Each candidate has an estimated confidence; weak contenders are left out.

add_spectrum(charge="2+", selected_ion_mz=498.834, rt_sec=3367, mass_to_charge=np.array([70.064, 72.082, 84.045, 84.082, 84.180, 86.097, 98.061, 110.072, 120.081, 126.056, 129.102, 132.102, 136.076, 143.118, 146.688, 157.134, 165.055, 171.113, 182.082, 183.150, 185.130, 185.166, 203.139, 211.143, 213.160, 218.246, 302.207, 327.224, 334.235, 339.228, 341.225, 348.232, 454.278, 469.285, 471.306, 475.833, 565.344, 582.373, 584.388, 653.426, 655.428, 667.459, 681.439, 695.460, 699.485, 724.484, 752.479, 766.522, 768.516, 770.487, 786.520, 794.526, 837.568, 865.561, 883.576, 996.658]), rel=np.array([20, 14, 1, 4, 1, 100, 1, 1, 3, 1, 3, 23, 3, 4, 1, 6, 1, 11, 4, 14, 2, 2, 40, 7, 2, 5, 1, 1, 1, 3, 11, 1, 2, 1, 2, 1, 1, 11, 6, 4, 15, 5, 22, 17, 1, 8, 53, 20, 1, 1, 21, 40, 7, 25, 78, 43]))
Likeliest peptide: LPSRKLVAL, 99%
Modified residues: none
Cleavages seen: 8 of 8
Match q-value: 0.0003
From protein: Proteasome assembly chaperone 2 (PSMG2, Q969U7)
Location: 80-88
Labelled peaks: 86.10 (imm L/I) | 883.58 (y8) | 996.66 (prec) | 203.14 (y2) | 794.53 (b7) | 865.56 (b8) | 132.10 (y1) | 681.44 (internal PSRKLV) | 786.52 (y7) | 70.06 (imm P) | 695.46 (b6) | 72.08 (imm V) | 183.15 (a2) | 582.37 (b5) | 171.11 (internal VA) | 211.14 (b2) | 837.57 (a8) | 667.46 (a6) | 143.12 (internal VA-CO) | 84.08 (imm K-NH3) | 339.23 (b6-H2O^2) | 213.16 (internal LV) | 454.28 (b4) | 185.17 (internal LV-CO) | 185.13 (y2-H2O) | 565.34 (b5-NH3) | 302.21 (y3) | 699.49 (y6) | 469.29 (internal PSRK) | 768.52 (y7-H2O) | 348.23 (b6^2)

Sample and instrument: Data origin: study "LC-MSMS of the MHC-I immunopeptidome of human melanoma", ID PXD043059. Origin (species): Homo sapiens. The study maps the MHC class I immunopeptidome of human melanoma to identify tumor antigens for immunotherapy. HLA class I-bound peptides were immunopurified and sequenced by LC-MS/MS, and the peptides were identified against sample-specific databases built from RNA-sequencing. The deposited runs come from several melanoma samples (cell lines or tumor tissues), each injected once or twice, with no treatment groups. Data were acquired on peptides that had not been treated with a protease. Source instrument: orbitrap.